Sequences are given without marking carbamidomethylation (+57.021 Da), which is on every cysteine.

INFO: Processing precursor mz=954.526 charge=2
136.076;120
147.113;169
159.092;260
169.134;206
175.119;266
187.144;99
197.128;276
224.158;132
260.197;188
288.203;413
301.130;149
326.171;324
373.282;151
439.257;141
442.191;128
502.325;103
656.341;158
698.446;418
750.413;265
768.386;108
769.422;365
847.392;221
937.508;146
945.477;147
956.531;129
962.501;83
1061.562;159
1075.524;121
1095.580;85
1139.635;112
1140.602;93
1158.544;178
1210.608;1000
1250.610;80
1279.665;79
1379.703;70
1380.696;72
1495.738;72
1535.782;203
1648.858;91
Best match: AIERGELPAGTDPVELLK
How sure: near certain, 99%
Not ruled out: nothing close
Modified residues: none | Theoretical neutral mass: 1907.0364 Da | Bond coverage: 9 of 17 | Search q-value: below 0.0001 | Measured neutral mass: 1907.037 Da | Order taken from the database: A1-E6, P8-A9, G10-T11, P13-V14
Peak identities:
147.113	y1
260.197	y2
373.282	y3
502.325	y4
698.446	y6
1139.635	y11
656.341	b6
769.422	b7
937.508	b9
1095.580	b11
1210.608	b12
1535.782	b15
768.386	b15 2+
1648.858	b16
169.134	PV-CO internal
197.128	PV internal
326.171	PVE internal
439.257	PVEL internal
442.191	PAGTD internal

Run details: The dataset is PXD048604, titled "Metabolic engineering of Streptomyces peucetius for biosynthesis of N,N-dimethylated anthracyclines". The sample was obtained from Streptomyces peucetius subsp. caesius. Proteolysis was carried out with trypsin. Instrument: Q Exactive HF; fragmentation: HCD.